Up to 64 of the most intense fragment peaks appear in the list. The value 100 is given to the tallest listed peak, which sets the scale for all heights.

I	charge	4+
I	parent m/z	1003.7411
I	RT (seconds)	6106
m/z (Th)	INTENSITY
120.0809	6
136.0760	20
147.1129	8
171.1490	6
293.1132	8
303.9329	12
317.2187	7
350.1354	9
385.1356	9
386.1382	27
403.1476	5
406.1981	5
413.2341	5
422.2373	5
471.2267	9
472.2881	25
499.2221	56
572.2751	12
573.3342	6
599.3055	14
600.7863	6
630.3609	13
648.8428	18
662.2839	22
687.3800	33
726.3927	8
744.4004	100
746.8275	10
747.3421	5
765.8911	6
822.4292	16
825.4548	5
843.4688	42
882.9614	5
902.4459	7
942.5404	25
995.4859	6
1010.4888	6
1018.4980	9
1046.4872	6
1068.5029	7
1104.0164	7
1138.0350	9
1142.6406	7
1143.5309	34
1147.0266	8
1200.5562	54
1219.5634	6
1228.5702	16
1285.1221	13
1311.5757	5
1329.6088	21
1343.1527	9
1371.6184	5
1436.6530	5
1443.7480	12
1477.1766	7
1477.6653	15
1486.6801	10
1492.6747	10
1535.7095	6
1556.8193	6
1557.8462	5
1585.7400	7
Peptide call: RLGKPEDC[+57.0215]AGIVSFLC[+57.0215]SEDASYIN[+0.9840]GETVVVGGGTPSRL [high, 85%]
Mods: carbamidomethylation on C8, carbamidomethylation on C16 and deamidation on N24
Theoretical neutral mass: 4010.9354 Da
Error: -0.0 ppm
Cleavages seen: 17 of 37
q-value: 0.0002
Protein match: Dehydrogenase/reductase SDR family member 4 (Dhrs4, Q99LB2)
Taxon: Mus musculus
Measured neutral mass: 4010.935 Da
Peak identities: 472.29 = y4 | 573.33 = y5 | 630.36 = y6 | 687.38 = y7 | 744.40 = y8 | 843.47 = y9 | 422.24 = y9(2+) | 942.54 = y10 | 1142.64 = y12 | 1443.75 = y15 | 1556.82 = y16 | 599.31 = b11(2+) | 648.84 = b12(2+) | 765.89 = b14(2+) | 822.43 = b15(2+) | 902.45 = b16(2+) | 1010.49 = b18(2+) | 1147.03 = b21(2+) | 1228.57 = b22(2+) | 1285.12 = b23(2+) | 1535.71 = b28(2+) | 726.39 = y8-H2O | 825.45 = y9-H2O | 413.23 = y9-H2O(2+) | 1138.04 = b21-H2O(2+) | 1219.56 = b22-H2O(2+) | 1477.18 = b27-H2O(2+) | 1477.67 = b27-NH3(2+) | 403.15 = int(SEDA) | 120.08 = imm(F) | 136.08 = imm(Y)

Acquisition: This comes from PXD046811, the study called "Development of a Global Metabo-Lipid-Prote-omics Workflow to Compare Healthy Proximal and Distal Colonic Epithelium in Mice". Sample from Mus musculus. Sample conditions: genotype: wild type; health: healthy. Proteolysis was carried out with trypsin. Mass spectrometer Q Exactive HF-X, fragmentation HCD.